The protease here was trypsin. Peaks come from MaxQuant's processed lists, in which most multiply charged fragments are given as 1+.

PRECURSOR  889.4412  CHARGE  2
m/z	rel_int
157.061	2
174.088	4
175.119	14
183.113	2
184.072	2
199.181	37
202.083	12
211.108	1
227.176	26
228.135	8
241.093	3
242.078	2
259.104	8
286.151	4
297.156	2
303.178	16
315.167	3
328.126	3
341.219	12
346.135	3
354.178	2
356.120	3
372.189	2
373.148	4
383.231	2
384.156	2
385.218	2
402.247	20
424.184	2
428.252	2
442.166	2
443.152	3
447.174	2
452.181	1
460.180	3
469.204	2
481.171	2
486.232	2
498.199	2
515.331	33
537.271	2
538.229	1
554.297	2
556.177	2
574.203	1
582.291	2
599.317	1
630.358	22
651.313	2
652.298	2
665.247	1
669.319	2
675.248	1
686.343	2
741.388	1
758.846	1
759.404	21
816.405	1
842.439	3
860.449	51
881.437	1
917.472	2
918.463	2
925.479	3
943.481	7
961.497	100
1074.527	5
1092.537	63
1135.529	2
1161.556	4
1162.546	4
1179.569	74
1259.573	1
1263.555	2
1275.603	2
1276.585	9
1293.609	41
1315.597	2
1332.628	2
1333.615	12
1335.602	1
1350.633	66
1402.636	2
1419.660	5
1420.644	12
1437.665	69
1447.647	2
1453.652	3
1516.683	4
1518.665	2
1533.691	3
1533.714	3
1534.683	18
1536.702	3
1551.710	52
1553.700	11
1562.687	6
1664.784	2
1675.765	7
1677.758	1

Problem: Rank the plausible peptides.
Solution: ILNSGNSMTTEDIVQR, 99%

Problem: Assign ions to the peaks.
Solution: internal-NS-28 (174.088), y1 (175.119), internal-NS-18 (184.072), a2 (199.181), internal-NS (202.083), b2 (227.176), internal-LN (228.135), internal-NSG-18 (241.093), internal-NSG (259.104), y2-17 (286.151), internal-LNS-18 (297.156), y2 (303.178), internal-LNS (315.167), b3 (341.219), internal-SGNS (346.135), internal-LNSG (372.189), internal-NSGN (373.148), y3-17 (385.218), y3 (402.247), b4 (428.252), internal-TTED (447.174), y4 (515.331), b6-17 (582.291), b6 (599.317), y5 (630.358), b7-17 (669.319), b7 (686.343), y6-18 (741.388), y6 (759.404), y7-18 (842.439), y7 (860.449), y8-18 (943.481), y8 (961.497), y9-18 (1074.527), y9 (1092.537), y10-18 (1161.556), y10-17 (1162.546), y10 (1179.569), b12 (1263.555), y11-18 (1275.603), y11-17 (1276.585), y11 (1293.609), y12-18 (1332.628), y12-17 (1333.615), y12 (1350.633), y13-18 (1419.660), y13-17 (1420.644), y13 (1437.665), y14-18 (1533.691), y14-17 (1534.683), y14 (1551.710), y15 (1664.784)

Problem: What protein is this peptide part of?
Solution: ethanolamine-phosphate cytidylyltransferase (LOC113501133, A0A7E5WBC5, Trichoplusia ni), residues 320 to 335.

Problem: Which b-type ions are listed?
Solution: b2, b3, b4, b6, b7 and b12.